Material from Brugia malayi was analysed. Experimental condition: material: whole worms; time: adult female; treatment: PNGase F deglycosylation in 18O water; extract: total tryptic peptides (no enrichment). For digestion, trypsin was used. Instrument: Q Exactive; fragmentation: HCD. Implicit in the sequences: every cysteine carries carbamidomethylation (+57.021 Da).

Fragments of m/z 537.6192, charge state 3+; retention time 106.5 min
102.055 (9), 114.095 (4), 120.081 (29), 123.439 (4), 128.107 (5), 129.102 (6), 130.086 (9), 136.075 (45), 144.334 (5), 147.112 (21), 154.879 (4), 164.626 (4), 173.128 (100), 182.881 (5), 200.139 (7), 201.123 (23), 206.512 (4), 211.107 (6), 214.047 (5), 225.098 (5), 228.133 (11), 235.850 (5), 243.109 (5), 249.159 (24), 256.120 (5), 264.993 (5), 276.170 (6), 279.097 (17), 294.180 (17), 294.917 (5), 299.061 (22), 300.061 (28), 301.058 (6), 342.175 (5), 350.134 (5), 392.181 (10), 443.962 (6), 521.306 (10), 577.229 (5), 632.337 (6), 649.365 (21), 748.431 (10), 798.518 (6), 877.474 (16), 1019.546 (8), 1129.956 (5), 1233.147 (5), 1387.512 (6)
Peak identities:
y1 +K: 147.112
y2 +F: 294.180
y4 +NL: 521.306
y5 +Q: 649.365
y6 +V: 748.431
y7 +E: 877.474
y9 +AA: 1019.546
b2 +SI: 201.123
y1-H2O: 129.102
y1-NH3: 130.086
y2-H2O: 276.170
y5-NH3: 632.337
a2: 173.128
internal VQ-CO: 200.139
internal VQ: 228.133
internal QN: 243.109
internal YD: 279.097
internal VQN: 342.175
internal YDA: 350.134
internal LYD: 392.181
imm E: 102.055
imm F: 120.081
imm Y: 136.075
First choice: SILYDAAEVQNLFK 99%
Mods: none; Elemental formula: C74H115N17O23; Explained intensity: 68%; Cleavages seen: 8 of 13; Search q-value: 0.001; Protein: Uncharacterized protein (Bm630, A0A4E9EXP0); Position in protein: 66-79; Organism: Brugia malayi; Observed mass: 1609.836 Da; Order not fixed by the main ion series: S1-I2, L3-D5, N11-L12